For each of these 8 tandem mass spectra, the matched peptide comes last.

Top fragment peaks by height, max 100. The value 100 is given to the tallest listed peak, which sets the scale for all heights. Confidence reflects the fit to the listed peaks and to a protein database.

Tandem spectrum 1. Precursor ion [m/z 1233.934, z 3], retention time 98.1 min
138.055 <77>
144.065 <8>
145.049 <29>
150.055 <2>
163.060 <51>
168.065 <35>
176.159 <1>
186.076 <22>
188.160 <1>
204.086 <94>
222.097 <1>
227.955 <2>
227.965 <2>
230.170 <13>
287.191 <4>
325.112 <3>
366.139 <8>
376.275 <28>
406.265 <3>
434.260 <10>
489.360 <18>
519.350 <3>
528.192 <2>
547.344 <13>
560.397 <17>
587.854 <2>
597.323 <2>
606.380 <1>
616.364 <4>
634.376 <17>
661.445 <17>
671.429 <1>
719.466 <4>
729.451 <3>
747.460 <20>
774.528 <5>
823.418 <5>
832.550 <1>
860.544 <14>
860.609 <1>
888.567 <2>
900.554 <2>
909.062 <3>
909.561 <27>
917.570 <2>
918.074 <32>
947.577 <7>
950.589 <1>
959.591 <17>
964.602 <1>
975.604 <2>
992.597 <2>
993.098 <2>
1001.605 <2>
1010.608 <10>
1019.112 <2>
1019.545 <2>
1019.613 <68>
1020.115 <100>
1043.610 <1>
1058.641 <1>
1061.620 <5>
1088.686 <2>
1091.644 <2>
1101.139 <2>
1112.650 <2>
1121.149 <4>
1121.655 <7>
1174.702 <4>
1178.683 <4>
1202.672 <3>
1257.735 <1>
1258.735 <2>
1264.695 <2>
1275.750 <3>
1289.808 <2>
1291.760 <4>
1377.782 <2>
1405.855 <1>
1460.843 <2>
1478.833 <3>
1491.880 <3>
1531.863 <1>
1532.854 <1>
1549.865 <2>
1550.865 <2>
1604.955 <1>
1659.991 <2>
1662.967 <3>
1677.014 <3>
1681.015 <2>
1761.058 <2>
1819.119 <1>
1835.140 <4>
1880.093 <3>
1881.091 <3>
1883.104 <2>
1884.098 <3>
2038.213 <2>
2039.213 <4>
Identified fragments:
  376.275 y1 +K(+229.16)
  489.360 y2 +I
  560.397 y3 +A
  661.445 y4 +T
  774.528 y5 +L
  888.567 y6 +N
  975.604 y7 +S
  1088.686 y8 +L
  287.191 b1 +(+229.16)-G
  434.260 b2 +F
  547.344 b3 +L
  634.376 b4 +S
  747.460 b5 +I
  860.544 b6 +L
  947.577 b7 +S
  1061.620 b8 +N
  1174.702 b9 +L
  1275.750 b10 +T
  616.364 b4-H2O
  729.451 b5-H2O
  1043.610 b8-H2O
  1257.735 b10-H2O
  1258.735 b10-NH3
  406.265 a2
  519.350 a3
  606.380 a4
  719.466 a5
  832.550 a6
  138.055 HexNAc fragment oxonium
  144.065 HexNAc fragment oxonium
  168.065 HexNAc-2H2O oxonium
  186.076 HexNAc-H2O oxonium
  204.086 HexNAc oxonium
  366.139 HexHexNAc oxonium
  528.192 Hex2HexNAc oxonium
  918.074 Y0^2+
  1019.613 Y1^2+
  1121.149 Y2^2+
  1835.140 Y0
  2038.213 Y1
  230.170 intact tag
  1020.115 Y1^2+ M+1
  1121.655 Y2^2+ M+1
  2039.213 Y1 M+1
Best match: (+229.16)-GFLSILSN(+1864.63)LTAIK(+229.16), 0.90
Theoretical neutral mass: 3698.7675 Da | Bonds covered: 12 of 12 | Precursor neutral mass: 3698.780 Da

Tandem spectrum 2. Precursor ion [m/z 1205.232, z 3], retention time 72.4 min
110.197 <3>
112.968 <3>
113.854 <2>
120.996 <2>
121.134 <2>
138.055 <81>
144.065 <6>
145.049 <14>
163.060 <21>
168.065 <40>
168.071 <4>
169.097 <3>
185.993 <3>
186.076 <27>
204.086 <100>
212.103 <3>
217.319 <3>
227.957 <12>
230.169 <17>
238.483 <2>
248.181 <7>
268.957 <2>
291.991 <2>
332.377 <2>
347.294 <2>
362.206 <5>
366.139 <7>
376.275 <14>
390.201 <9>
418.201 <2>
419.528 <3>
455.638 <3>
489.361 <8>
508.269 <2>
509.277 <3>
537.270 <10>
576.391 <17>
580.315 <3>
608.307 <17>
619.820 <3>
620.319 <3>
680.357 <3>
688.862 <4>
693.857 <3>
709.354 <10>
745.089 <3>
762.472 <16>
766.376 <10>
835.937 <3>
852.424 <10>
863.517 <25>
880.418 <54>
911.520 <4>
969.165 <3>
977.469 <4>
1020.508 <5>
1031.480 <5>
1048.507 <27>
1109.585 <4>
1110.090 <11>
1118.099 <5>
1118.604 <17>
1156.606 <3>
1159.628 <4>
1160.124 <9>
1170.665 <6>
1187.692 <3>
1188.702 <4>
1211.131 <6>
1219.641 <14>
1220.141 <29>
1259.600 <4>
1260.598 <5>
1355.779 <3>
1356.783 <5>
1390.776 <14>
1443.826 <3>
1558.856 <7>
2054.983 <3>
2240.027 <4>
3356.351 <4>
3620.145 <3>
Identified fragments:
  376.275 y1 +K(+229.16)
  489.361 y2 +L
  576.391 y3 +S
  762.472 y4 +W
  863.517 y5 +T
  1187.692 y8 +PNI
  1355.779 y10 +PA
  390.201 b1 +(+229.16)-C(+57.02)
  537.270 b2 +F
  608.307 b3 +A
  709.354 b4 +T
  766.376 b5 +G
  880.418 b6 +N
  977.469 b7 +P
  1048.507 b8 +A
  1259.600 b10 +PN
  1170.665 y8-NH3
  1031.480 b8-NH3
  362.206 a1
  509.277 a2
  580.315 a3
  852.424 a6
  1020.508 a8
  138.055 HexNAc fragment oxonium
  144.065 HexNAc fragment oxonium
  168.065 HexNAc-2H2O oxonium
  186.076 HexNAc-H2O oxonium
  204.086 HexNAc oxonium
  366.139 HexHexNAc oxonium
  1118.099 Y0^2+
  1219.641 Y1^2+
  169.097 internal-PA
  212.103 internal-NP
  230.169 intact tag
  1188.702 y8 M+1
  1220.141 Y1^2+ M+1
  1260.598 b10 M+1
  1356.783 y10 M+1
Best match: (+229.16)-C(+57.02)FATGNPAPN(+1378.48)ITWSLK(+229.16), 0.90
Theoretical neutral mass: 3612.6680 Da | Bonds covered: 14 of 15 | Precursor neutral mass: 3612.674 Da

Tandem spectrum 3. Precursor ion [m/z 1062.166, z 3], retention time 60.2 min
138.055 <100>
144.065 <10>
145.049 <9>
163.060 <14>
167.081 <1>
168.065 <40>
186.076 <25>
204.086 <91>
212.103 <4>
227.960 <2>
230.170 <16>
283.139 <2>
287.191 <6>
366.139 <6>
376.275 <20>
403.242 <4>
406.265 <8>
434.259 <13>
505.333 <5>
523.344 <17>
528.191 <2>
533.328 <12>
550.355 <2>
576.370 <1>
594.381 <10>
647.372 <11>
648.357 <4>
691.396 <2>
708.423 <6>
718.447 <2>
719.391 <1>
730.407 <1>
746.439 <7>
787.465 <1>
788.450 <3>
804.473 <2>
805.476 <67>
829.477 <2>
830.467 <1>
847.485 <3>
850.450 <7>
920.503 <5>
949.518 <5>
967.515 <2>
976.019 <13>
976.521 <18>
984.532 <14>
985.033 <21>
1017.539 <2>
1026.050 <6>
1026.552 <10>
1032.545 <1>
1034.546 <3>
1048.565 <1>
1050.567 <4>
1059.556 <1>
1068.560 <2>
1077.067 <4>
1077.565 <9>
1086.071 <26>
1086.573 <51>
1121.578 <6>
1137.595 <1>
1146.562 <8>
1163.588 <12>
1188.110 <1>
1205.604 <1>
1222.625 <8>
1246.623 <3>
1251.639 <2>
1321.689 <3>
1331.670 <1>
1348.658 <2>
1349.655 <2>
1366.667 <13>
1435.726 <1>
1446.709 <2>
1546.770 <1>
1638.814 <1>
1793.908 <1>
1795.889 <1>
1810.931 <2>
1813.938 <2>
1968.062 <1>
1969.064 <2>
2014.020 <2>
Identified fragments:
  376.275 y1 +K(+229.16)
  523.344 y2 +F
  594.381 y3 +A
  708.423 y4 +N
  805.476 y5 +P
  403.242 y5^2+
  920.503 y6 +D
  1034.546 y7 +N
  1121.578 y8 +S
  1222.625 y9 +T
  1321.689 y10 +V
  1435.726 y11 +N
  287.191 b1 +(+229.16)-G
  434.259 b2 +F
  533.328 b3 +V
  647.372 b4 +N
  746.439 b5 +V
  847.485 b6 +T
  1048.565 b8 +SN
  1163.588 b9 +D
  576.370 y3-H2O
  691.396 y4-NH3
  788.450 y5-NH3
  1205.604 y9-NH3
  829.477 b6-H2O
  830.467 b6-NH3
  1146.562 b9-NH3
  406.265 a2
  505.333 a3
  718.447 a5
  138.055 HexNAc fragment oxonium
  144.065 HexNAc fragment oxonium
  168.065 HexNAc-2H2O oxonium
  186.076 HexNAc-H2O oxonium
  204.086 HexNAc oxonium
  366.139 HexHexNAc oxonium
  528.191 Hex2HexNAc oxonium
  984.532 Y0^2+
  1086.071 Y1^2+
  1349.655 Y4^2+
  1968.062 Y0
  212.103 internal-PN
  283.139 internal-PNA
  230.170 intact tag
  985.033 Y0^2+ M+1
  1086.573 Y1^2+ M+1
  1969.064 Y0 M+1
Best match: (+229.16)-GFVN(+1216.42)VTSNDPNAFK(+229.16), 0.90
Theoretical neutral mass: 3183.4747 Da | Bonds covered: 13 of 13 | Precursor neutral mass: 3183.476 Da

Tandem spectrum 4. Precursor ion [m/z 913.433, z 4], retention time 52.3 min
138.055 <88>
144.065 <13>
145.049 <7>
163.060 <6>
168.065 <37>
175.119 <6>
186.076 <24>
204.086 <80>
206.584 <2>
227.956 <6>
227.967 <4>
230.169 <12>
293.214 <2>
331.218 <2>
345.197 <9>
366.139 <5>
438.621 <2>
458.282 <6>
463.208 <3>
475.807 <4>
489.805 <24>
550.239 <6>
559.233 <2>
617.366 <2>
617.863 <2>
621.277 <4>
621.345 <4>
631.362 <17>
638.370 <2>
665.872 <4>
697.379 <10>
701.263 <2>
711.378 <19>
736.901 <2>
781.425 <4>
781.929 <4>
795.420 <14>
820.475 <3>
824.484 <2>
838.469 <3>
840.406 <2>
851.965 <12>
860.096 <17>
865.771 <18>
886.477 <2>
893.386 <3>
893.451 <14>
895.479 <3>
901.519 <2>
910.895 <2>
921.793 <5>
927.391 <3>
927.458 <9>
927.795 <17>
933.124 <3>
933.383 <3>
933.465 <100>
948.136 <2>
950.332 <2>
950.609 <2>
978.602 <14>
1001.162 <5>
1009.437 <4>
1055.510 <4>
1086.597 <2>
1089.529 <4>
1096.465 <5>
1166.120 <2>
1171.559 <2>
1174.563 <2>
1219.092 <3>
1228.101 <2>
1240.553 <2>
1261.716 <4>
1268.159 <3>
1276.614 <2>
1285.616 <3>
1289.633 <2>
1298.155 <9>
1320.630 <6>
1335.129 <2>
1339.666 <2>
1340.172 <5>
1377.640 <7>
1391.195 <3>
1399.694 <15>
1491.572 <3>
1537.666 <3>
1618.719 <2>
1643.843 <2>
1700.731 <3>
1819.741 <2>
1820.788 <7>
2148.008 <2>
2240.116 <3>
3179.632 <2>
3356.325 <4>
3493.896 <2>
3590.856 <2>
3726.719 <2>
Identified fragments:
  175.119 y1 +R
  463.208 y4 +GC(+57.02)A
  550.239 y5 +S
  621.277 y6 +A
  893.386 y9 +SAN
  1174.563 y12 +PAL
  345.197 b1 +(+229.16)-D
  458.282 b2 +I
  621.345 b3 +Y
  978.602 b4 +K(+229.16)
  489.805 b4^2+
  1261.716 b7 +PGE
  631.362 b7^2+
  711.378 b8^2+ +C(+57.02)
  795.420 b10^2+ +PA
  851.965 b11^2+ +L
  895.479 b12^2+ +S
  886.477 b12-H2O^2+
  950.609 a4
  138.055 HexNAc fragment oxonium
  144.065 HexNAc fragment oxonium
  168.065 HexNAc-2H2O oxonium
  186.076 HexNAc-H2O oxonium
  204.086 HexNAc oxonium
  366.139 HexHexNAc oxonium
  865.771 Y0^3+
  933.465 Y1^3+
  1001.162 Y2^3+
  1298.155 Y0^2+
  1399.694 Y1^2+
  230.169 intact tag
Best match: (+229.16)-DIYK(+229.16)PGEC(+57.02)PALSANASGC(+57.02)AR plus an N-glycan near 1054 Da; its composition is open, taking the precursor as the M+1 isotope peak, 0.90
Precursor neutral mass: 3649.703 Da

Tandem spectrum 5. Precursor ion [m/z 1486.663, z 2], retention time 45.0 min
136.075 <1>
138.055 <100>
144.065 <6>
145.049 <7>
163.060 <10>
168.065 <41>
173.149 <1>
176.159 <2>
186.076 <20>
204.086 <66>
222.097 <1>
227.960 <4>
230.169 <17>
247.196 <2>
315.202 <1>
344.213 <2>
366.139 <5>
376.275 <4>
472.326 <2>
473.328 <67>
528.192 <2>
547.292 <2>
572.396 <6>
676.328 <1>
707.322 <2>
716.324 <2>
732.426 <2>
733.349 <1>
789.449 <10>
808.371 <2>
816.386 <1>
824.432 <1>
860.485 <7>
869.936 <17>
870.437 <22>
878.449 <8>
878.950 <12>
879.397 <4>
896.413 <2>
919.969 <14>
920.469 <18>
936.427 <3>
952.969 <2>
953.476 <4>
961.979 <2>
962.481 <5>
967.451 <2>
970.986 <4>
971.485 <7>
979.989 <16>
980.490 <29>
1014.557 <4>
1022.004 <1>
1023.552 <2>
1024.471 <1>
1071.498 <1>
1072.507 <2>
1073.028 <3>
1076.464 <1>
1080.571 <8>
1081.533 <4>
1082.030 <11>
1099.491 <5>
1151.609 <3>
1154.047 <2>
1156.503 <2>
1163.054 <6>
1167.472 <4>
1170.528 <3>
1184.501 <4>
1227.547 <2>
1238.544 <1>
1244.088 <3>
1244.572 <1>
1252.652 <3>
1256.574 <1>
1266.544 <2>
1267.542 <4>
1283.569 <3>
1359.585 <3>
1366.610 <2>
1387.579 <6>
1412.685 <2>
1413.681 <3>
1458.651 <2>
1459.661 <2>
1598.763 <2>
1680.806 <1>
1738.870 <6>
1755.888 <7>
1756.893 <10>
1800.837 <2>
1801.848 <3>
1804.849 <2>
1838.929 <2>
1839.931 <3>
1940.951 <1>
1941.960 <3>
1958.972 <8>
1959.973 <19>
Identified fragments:
  376.275 y1 +K(+229.16)
  473.328 y2 +P
  572.396 y3 +V
  732.426 y4 +C(+57.02)
  789.449 y5 +G
  860.485 y6 +A
  1023.552 y7 +Y
  1080.571 y8 +G
  1151.609 y9 +A
  1252.652 y10 +T
  1412.685 y11 +C(+57.02)
  344.213 b1 +(+229.16)-N
  676.328 b4 +C(+57.02)TA
  733.349 b5 +G
  896.413 b6 +Y
  967.451 b7 +A
  1024.471 b8 +G
  1184.501 b9 +C(+57.02)
  1283.569 b10 +V
  716.324 b5-NH3
  1167.472 b9-NH3
  1266.544 b10-NH3
  1156.503 a9
  138.055 HexNAc fragment oxonium
  144.065 HexNAc fragment oxonium
  168.065 HexNAc-2H2O oxonium
  186.076 HexNAc-H2O oxonium
  204.086 HexNAc oxonium
  366.139 HexHexNAc oxonium
  528.192 Hex2HexNAc oxonium
  878.449 Y0^2+
  979.989 Y1^2+
  1081.533 Y2^2+
  1755.888 Y0
  1958.972 Y1
  136.075 immonium Y
  230.169 intact tag
  878.950 Y0^2+ M+1
  980.490 Y1^2+ M+1
  1413.681 y11 M+1
  1756.893 Y0 M+1
  1959.973 Y1 M+1
Best match: (+229.16)-N(+1216.42)C(+57.02)TAGYAGC(+57.02)VPK(+229.16), 0.90
Theoretical neutral mass: 2971.3078 Da | Bonds covered: 11 of 11 | Precursor neutral mass: 2971.311 Da

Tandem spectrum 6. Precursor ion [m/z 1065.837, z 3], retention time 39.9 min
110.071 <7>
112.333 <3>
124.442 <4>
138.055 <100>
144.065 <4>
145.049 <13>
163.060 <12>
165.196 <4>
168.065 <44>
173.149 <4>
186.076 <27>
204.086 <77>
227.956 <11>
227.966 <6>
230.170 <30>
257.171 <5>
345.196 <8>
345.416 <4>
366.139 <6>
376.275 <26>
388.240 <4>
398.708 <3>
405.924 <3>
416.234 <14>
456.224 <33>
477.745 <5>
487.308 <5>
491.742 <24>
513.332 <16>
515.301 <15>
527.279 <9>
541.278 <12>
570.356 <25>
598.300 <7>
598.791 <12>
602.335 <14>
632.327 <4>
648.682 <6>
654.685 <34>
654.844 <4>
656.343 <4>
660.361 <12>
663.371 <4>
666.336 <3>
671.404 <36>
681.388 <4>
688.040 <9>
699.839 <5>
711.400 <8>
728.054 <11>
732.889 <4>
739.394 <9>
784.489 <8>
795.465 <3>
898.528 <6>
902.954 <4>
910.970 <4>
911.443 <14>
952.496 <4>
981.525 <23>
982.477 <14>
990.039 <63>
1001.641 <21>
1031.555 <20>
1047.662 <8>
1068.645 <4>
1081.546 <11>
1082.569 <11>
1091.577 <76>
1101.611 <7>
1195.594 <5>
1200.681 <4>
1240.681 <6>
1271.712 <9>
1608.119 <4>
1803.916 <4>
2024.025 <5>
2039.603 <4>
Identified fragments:
  376.275 y1 +K(+229.16)
  513.332 y2 +H
  257.171 y2^2+
  570.356 y3 +G
  671.404 y4 +T
  784.489 y5 +I
  898.528 y6 +N
  1068.645 y8 +AV
  1240.681 y10 +GD
  732.889 y12^2+ +SH
  345.196 b1 +(+229.16)-D
  416.234 b2 +A
  515.301 b3 +V
  602.335 b4 +S
  739.394 b5 +H
  398.708 b6^2+ +G
  911.443 b7 +D
  456.224 b7^2+
  982.477 b8 +A
  491.742 b8^2+
  1081.546 b9 +V
  541.278 b9^2+
  1195.594 b10 +N
  598.300 b10^2+
  654.844 b11^2+ +I
  388.240 a2
  487.308 a3
  711.400 a5
  138.055 HexNAc fragment oxonium
  144.065 HexNAc fragment oxonium
  168.065 HexNAc-2H2O oxonium
  186.076 HexNAc-H2O oxonium
  204.086 HexNAc oxonium
  366.139 HexHexNAc oxonium
  660.361 Y0^3+
  728.054 Y1^3+
  990.039 Y0^2+
  1091.577 Y1^2+
  110.071 immonium H
  230.170 intact tag
Best match: (+229.16)-DAVSHGDAVN(+1216.42)ITGHK(+229.16), 0.90
Theoretical neutral mass: 3194.4866 Da | Bonds covered: 14 of 14 | Precursor neutral mass: 3194.489 Da

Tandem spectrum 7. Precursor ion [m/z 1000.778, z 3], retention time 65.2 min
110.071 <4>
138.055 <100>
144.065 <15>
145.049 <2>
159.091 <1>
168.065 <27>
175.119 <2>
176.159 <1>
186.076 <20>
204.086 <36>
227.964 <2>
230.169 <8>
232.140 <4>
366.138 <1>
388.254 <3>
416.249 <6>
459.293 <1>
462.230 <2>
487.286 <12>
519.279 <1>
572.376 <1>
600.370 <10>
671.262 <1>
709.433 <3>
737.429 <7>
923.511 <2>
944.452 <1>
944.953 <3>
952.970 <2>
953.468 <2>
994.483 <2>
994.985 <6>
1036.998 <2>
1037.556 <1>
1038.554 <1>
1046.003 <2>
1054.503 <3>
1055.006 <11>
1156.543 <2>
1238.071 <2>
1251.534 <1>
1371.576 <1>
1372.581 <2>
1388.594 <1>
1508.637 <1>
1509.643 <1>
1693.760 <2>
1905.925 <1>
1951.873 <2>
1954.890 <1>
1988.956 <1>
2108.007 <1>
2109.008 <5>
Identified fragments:
  175.119 y1 +R
  232.140 y2 +G
  462.230 y4 +TE
  416.249 b1 +(+229.16)-W
  487.286 b2 +A
  600.370 b3 +L
  737.429 b4 +H
  923.511 b5 +W
  1037.556 b6 +N
  519.279 b6^2+
  388.254 a1
  459.293 a2
  572.376 a3
  709.433 a4
  138.055 HexNAc fragment oxonium
  144.065 HexNAc fragment oxonium
  168.065 HexNAc-2H2O oxonium
  186.076 HexNAc-H2O oxonium
  204.086 HexNAc oxonium
  366.138 HexHexNAc oxonium
  952.970 Y0^2+
  1054.503 Y1^2+
  2108.007 Y1
  110.071 immonium H
  159.091 immonium W
  230.169 intact tag
  953.468 Y0^2+ M+1
  1038.554 b6 M+1
Best match: (+229.16)-WALHWNYN(+1095.40)ETEGR, 0.90
Theoretical neutral mass: 2999.3134 Da | Bonds covered: 9 of 12 | Precursor neutral mass: 2999.312 Da

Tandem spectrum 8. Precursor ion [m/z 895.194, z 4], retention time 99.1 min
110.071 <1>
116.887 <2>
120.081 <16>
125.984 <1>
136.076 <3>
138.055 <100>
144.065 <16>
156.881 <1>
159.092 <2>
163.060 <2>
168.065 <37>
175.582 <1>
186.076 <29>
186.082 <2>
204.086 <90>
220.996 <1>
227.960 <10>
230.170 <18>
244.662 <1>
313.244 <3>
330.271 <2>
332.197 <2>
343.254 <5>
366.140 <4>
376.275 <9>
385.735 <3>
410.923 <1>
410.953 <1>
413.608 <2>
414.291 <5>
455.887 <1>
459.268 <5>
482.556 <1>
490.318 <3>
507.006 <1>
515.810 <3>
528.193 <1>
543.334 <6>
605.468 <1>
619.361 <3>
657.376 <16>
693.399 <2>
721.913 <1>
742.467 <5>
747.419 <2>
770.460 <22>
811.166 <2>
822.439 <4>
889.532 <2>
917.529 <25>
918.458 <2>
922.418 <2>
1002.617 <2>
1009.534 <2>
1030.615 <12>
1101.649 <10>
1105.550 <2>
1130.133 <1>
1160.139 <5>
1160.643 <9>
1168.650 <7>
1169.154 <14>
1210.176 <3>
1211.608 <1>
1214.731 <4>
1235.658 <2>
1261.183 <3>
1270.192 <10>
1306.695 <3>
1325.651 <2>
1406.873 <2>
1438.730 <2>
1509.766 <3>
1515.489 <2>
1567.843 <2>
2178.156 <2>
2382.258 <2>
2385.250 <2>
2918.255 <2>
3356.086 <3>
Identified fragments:
  376.275 y1 +K(+229.16)
  490.318 y2 +N
  619.361 y3 +E
  747.419 y4 +Q
  1235.658 y8
  1306.695 y9 +A
  343.254 b1 +(+229.16)-L
  414.291 b2 +A
  543.334 b3 +E
  657.376 b4 +N
  770.460 b5 +L
  917.529 b6 +F
  1030.615 b7 +I
  1101.649 b8 +A
  1214.731 b9 +L
  1105.550 y7-NH3
  742.467 a5
  889.532 a6
  1002.617 a7
  138.055 HexNAc fragment oxonium
  144.065 HexNAc fragment oxonium
  168.065 HexNAc-2H2O oxonium
  186.076 HexNAc-H2O oxonium
  204.086 HexNAc oxonium
  366.140 HexHexNAc oxonium
  528.193 Hex2HexNAc oxonium
  1168.650 Y0^2+
  1270.192 Y1^2+
  332.197 internal-FIA
  120.081 immonium F
  230.170 intact tag
  1169.154 Y0^2+ M+1
Best match: (+229.16)-LAENLFIALNNFQENK(+229.16) plus an N-glycan near 1241 Da; its composition is open, 0.90
Precursor neutral mass: 3576.747 Da

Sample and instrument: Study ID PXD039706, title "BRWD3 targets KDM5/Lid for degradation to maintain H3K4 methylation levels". Material from Drosophila melanogaster was analysed. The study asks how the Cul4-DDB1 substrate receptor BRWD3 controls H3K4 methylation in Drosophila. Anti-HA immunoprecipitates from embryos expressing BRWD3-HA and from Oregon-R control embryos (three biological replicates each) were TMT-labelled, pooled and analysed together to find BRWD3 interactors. Experimental condition: material: embryos; time: 18-24 h after egg laying; extract: anti-HA immunoprecipitation; mixed conditions: BRWD3-HA IP and Oregon-R control IP, 3 replicates each. The peptides come from proteins digested with trypsin. Instrument: Orbitrap Fusion (fragmentation by HCD).